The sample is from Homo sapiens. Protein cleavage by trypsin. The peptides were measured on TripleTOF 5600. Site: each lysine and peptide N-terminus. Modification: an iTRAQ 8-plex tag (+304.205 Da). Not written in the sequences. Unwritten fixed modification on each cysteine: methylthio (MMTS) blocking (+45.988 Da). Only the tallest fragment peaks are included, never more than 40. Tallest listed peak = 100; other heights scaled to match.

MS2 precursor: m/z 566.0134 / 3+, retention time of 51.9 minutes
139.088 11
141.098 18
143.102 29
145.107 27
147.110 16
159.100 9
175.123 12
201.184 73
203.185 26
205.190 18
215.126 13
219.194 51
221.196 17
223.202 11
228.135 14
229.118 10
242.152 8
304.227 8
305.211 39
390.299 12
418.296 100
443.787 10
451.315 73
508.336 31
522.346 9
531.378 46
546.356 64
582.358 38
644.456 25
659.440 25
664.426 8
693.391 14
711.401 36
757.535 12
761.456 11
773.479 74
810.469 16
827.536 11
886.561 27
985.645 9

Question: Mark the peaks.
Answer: int(LN) (228.14); int(VE) (229.12); int(QL) (242.15); whole tag (305.21); a1 (390.30); b1 (418.30); y1 (451.32); b2 (546.36); y2 (582.36); b3 (659.44); y3-H2O (693.39); y3 (711.40); b4 (773.48); y4 (810.47); b5 (886.56); b6 (985.65)

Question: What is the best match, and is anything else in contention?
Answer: LQLNIVEMK
Reliability: almost certain, 99%
Runners-up: nothing close

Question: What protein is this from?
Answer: N(G),N(G)-dimethylarginine dimethylaminohydrolase 1 (DDAH1, O94760), residues 112 to 120.

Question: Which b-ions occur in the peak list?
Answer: b1, b2, b3, b4, b5 and b6.

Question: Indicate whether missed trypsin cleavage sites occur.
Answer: Missed cleavages: none.